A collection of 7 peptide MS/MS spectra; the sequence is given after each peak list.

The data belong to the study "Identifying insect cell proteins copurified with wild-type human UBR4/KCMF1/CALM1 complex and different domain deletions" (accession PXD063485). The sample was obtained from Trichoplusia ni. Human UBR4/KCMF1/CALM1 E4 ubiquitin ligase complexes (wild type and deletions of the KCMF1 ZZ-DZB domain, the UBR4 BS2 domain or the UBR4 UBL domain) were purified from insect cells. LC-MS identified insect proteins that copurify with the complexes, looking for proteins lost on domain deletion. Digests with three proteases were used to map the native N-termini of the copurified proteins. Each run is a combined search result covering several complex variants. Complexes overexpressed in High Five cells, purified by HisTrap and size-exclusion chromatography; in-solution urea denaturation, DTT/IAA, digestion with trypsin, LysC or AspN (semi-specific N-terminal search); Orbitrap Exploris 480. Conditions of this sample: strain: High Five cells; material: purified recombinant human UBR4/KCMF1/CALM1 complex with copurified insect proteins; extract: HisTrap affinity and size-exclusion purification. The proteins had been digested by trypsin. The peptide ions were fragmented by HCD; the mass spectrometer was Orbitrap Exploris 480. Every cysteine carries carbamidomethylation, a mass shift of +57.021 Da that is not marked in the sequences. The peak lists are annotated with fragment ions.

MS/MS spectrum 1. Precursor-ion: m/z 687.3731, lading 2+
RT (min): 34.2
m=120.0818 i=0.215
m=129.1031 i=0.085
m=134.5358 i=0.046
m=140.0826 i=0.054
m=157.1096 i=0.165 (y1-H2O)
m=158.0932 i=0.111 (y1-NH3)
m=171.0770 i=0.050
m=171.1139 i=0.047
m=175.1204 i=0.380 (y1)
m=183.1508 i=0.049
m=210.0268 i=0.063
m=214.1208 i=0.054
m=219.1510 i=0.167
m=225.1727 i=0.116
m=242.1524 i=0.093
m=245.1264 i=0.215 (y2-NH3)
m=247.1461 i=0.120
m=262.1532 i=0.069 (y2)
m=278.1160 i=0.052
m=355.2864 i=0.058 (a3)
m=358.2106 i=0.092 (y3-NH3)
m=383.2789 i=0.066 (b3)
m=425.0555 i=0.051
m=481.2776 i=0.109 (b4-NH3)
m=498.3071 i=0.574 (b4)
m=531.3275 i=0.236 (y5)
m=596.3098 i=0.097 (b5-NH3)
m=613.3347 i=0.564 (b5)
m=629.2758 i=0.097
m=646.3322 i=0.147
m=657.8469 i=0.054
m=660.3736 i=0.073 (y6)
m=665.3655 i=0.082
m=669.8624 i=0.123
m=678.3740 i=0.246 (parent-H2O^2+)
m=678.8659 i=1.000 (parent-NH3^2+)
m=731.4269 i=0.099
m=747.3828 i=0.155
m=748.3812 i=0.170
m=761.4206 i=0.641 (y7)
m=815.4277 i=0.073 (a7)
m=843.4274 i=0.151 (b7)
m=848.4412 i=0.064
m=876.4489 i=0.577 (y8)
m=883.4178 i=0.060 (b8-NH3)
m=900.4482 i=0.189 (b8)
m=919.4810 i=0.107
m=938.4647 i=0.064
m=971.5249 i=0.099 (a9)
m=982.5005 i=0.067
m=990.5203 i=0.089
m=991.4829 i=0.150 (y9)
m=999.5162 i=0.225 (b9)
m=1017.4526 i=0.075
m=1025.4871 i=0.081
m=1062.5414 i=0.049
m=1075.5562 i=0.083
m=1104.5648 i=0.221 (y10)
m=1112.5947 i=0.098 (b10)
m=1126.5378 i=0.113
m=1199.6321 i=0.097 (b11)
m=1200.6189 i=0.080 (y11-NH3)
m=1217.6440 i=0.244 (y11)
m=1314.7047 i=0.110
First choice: RIIDDTEGVLSR
Conf.: 99%
Theoretical neutral mass: 1372.7310 Da
Explained intensity: 69%
Neutral mass: 1372.732 Da

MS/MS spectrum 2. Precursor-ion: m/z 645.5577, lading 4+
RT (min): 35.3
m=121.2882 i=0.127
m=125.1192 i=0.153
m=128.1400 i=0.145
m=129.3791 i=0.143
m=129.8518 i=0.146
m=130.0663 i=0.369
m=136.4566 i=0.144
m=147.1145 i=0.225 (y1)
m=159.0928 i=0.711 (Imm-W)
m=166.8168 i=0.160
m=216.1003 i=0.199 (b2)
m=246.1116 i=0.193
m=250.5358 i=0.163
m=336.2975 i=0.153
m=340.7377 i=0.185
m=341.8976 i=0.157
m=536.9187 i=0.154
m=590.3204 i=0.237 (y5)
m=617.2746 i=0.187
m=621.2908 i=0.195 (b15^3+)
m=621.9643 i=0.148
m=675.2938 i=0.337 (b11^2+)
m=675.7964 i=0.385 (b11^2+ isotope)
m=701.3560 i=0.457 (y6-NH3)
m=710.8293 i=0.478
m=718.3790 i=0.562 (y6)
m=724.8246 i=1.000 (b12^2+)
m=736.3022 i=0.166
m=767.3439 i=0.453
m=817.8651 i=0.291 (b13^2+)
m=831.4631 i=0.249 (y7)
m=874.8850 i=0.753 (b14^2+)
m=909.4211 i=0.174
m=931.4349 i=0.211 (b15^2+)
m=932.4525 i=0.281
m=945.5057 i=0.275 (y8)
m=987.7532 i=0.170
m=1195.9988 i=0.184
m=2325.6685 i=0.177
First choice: SQHEELCHRDGVWNLQNEVTK
Conf.: 90%
Theoretical neutral mass: 2578.1983 Da
Explained intensity: 56%
Neutral mass: 2578.202 Da

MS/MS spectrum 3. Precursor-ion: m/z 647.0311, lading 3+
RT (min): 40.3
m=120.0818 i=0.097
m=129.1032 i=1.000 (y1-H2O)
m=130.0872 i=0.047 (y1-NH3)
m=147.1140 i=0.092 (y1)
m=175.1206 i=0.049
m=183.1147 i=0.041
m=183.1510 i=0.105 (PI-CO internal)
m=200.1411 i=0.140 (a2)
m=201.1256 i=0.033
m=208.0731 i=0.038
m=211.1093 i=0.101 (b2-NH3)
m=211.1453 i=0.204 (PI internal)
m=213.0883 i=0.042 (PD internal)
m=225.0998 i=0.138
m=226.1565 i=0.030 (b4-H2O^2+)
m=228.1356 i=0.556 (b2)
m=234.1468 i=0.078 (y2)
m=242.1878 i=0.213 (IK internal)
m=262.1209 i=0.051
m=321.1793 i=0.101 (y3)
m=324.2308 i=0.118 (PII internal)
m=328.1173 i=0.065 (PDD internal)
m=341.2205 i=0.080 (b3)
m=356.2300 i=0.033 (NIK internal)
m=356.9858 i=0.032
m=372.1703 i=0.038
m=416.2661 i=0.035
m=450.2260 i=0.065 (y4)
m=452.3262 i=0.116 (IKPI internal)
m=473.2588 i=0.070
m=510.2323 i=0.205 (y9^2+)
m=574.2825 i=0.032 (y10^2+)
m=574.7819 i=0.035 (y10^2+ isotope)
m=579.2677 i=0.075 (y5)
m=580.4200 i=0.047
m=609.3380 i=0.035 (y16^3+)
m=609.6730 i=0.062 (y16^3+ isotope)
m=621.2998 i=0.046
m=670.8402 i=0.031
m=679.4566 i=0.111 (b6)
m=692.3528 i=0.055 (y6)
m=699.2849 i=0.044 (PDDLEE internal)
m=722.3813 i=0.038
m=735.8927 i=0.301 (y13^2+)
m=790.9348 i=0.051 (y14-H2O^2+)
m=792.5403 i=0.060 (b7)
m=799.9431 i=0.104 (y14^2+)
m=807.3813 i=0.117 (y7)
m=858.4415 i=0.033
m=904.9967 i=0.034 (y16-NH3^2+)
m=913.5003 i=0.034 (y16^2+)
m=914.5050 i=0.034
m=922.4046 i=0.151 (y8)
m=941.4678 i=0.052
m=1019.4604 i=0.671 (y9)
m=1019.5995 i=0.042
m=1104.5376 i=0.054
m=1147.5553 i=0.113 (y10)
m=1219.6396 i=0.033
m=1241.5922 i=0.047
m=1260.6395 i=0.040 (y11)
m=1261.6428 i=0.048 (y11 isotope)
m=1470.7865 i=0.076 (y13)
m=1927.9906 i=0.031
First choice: INIKPIIKPDDLEESSK
Conf.: 99%
Theoretical neutral mass: 1938.0674 Da
Explained intensity: 84%
Neutral mass: 1938.071 Da

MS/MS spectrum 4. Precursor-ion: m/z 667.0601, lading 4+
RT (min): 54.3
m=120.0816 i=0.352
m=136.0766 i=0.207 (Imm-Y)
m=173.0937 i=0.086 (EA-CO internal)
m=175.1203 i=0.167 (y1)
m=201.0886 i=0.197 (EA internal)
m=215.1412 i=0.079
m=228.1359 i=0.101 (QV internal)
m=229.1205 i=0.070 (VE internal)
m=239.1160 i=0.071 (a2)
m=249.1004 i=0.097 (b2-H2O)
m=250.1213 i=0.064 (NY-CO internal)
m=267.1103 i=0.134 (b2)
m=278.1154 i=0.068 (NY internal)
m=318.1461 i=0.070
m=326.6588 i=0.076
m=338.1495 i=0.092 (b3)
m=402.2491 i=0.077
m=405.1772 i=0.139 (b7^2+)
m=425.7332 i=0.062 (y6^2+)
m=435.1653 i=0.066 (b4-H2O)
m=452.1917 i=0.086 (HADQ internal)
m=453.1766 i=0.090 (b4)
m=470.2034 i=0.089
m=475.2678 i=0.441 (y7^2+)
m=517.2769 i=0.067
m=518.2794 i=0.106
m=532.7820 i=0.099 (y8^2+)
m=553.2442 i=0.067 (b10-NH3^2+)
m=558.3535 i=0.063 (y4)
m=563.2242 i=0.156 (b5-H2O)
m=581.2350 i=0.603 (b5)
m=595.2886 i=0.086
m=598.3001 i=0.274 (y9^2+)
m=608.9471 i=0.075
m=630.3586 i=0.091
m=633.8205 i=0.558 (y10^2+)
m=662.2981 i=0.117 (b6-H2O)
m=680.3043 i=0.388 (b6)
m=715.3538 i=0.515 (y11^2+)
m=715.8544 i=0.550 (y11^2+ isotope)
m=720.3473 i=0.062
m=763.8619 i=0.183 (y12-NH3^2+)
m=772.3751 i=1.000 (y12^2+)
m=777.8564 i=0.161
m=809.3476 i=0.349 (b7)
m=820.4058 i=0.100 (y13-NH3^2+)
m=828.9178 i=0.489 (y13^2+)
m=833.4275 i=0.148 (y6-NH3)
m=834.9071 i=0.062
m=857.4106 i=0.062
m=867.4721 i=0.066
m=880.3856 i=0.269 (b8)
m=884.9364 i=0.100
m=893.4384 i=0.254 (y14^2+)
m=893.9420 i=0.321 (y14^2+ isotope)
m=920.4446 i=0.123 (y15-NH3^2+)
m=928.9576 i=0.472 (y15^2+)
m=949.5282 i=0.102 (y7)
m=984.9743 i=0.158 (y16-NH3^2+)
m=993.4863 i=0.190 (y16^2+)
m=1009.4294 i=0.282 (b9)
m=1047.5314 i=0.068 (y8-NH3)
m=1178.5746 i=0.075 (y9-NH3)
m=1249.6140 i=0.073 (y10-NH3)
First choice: EHADQVEAELNYAMDVYELNRR
Conf.: 99%
Theoretical neutral mass: 2664.2238 Da
Explained intensity: 86%
Neutral mass: 2664.211 Da

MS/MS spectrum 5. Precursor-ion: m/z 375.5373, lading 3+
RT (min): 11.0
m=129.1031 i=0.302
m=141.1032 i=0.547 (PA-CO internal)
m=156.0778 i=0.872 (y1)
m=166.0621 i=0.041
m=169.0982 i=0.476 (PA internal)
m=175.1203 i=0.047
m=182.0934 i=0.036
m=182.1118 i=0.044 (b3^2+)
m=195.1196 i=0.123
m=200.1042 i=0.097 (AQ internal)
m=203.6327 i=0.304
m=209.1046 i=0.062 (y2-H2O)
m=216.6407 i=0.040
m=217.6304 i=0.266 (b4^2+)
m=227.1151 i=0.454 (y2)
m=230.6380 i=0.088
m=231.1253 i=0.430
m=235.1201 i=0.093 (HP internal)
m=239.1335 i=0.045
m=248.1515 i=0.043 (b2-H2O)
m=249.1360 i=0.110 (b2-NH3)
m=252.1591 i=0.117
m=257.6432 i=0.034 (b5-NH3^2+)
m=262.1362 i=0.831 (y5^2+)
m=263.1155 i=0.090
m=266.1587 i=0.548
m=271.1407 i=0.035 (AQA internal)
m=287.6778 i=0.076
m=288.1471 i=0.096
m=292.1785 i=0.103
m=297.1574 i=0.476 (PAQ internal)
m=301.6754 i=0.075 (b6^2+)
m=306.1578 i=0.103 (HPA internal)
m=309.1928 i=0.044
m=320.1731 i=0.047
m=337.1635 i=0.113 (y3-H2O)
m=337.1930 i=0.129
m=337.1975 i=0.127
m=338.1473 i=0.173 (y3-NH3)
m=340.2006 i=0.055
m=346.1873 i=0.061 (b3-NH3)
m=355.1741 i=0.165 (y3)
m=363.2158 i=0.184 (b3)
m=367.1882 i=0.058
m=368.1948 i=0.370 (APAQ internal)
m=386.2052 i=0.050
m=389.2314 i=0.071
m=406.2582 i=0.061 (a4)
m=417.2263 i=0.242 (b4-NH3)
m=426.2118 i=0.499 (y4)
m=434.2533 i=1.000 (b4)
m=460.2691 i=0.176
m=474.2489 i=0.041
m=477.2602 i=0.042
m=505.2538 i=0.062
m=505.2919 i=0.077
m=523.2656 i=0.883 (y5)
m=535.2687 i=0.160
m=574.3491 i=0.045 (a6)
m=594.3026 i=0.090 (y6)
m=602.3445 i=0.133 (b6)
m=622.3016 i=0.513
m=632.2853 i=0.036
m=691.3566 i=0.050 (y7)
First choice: KHPAPAPAQAH
Conf.: 99%
Theoretical neutral mass: 1123.5887 Da
Explained intensity: 68%
Neutral mass: 1123.590 Da

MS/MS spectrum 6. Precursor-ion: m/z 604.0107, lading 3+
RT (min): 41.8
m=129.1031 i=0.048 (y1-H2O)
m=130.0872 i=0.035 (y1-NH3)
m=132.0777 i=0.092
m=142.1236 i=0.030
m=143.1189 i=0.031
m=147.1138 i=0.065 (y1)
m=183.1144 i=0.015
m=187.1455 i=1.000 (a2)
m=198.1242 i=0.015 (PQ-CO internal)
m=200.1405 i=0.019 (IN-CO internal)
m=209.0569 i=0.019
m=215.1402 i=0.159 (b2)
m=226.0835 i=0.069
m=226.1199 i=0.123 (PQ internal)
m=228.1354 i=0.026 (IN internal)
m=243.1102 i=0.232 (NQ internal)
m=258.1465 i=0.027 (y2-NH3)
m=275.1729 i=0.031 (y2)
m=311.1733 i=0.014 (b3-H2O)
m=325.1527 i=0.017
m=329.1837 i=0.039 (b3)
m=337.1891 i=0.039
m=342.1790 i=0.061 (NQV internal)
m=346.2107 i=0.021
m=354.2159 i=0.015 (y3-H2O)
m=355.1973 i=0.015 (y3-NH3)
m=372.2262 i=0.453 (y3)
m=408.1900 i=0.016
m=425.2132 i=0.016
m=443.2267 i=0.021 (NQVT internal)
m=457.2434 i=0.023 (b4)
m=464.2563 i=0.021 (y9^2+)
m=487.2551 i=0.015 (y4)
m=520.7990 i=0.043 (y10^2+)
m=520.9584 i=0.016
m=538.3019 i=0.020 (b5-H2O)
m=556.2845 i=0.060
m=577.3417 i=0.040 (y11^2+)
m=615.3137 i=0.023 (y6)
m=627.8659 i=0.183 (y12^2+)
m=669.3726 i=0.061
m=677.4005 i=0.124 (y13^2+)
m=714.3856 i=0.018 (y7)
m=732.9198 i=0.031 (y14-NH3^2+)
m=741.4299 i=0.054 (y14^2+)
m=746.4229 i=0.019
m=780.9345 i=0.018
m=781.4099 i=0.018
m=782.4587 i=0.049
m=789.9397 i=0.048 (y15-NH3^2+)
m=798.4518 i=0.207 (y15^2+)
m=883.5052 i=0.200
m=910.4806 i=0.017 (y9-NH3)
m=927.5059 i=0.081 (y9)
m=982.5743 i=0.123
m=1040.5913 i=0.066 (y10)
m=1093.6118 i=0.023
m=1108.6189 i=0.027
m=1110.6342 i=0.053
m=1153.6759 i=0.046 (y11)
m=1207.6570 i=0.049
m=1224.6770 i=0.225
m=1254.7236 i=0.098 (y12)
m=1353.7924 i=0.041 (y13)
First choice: TINQVTLLGRVGADPQK
Conf.: 99%
Theoretical neutral mass: 1809.0108 Da
Explained intensity: 73%
Neutral mass: 1809.010 Da

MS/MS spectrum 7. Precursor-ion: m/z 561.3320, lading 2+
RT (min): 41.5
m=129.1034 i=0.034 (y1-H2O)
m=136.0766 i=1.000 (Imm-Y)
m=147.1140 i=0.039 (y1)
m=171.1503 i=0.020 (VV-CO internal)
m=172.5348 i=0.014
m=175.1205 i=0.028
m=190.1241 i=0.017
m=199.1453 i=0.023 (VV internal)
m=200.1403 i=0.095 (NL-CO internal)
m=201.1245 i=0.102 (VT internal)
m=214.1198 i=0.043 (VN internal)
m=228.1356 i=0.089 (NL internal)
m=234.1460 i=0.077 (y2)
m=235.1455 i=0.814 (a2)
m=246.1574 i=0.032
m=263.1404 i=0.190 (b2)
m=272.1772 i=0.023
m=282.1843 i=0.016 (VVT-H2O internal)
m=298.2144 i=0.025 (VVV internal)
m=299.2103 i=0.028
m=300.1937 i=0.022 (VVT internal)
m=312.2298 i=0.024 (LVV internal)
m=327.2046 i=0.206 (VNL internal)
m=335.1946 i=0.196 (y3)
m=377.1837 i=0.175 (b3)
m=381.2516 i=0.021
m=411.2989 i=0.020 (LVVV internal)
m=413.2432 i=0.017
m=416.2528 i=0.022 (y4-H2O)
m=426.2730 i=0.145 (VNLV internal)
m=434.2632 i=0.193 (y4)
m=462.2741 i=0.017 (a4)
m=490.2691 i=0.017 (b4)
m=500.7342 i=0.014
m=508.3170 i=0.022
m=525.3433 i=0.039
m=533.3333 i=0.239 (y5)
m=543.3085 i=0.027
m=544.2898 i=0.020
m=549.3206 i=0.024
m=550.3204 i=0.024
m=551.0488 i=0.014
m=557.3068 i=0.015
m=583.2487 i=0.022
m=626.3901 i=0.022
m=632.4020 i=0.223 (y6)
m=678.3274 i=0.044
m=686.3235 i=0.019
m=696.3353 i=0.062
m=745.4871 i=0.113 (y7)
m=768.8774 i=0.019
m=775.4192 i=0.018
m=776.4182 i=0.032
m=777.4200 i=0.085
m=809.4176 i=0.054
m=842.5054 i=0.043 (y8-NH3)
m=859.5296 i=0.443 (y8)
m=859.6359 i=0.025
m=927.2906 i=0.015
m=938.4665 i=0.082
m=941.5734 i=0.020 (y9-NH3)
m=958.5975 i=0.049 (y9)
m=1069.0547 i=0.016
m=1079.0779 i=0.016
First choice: YVNLVVVTSK
Conf.: 99%
Theoretical neutral mass: 1120.6492 Da
Explained intensity: 84%
Neutral mass: 1120.649 Da